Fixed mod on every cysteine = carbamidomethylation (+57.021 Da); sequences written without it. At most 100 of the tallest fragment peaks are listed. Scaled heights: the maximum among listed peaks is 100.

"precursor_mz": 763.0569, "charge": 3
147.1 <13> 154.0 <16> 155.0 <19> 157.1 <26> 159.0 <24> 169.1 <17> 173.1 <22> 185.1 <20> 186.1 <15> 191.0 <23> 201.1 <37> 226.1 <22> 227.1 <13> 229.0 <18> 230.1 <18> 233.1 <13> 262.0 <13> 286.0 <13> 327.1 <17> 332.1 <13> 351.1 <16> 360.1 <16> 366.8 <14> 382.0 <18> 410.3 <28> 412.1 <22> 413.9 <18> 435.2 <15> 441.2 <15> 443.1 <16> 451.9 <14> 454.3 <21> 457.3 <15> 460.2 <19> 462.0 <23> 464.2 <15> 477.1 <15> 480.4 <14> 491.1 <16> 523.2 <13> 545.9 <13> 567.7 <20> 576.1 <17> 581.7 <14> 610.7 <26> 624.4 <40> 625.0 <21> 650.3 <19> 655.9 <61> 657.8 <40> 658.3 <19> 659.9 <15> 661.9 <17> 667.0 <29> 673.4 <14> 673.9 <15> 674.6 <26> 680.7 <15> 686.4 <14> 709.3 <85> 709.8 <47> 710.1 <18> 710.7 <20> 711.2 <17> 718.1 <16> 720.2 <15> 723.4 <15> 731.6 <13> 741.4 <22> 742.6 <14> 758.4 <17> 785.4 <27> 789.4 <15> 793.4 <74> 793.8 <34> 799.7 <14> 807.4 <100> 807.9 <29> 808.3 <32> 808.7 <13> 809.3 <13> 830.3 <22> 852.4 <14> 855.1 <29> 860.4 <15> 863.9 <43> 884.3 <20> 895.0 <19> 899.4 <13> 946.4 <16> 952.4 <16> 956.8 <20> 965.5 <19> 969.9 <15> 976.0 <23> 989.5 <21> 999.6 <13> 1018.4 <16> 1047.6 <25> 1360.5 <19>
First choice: ERGPEEEHLGILGPVIAAEVGD
Match confidence: high, 99%
Elemental formula: C99H159N27O35
Precursor mass error: -0.1 ppm
Backbone bonds with an ion: 8 of 21
Precursor neutral mass: 2286.149 Da
Order not fixed by the main ion series: E1-R2, G3-I11, L12-G13, P14-V15, A18-E19, G21-D22
Marked peaks: y2 at 191.0, b2 at 286.0, b11++ at 624.4, b13++ at 709.3, b15++ at 807.4, y9-H2O at 852.4, b16++ at 863.9, b17++ at 899.4, b8-H2O at 946.4, b19++ at 999.6

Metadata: The protease used was trypsin. Fragment ions were generated by HCD. Expect fragment mass errors of up to 0.5 m/z.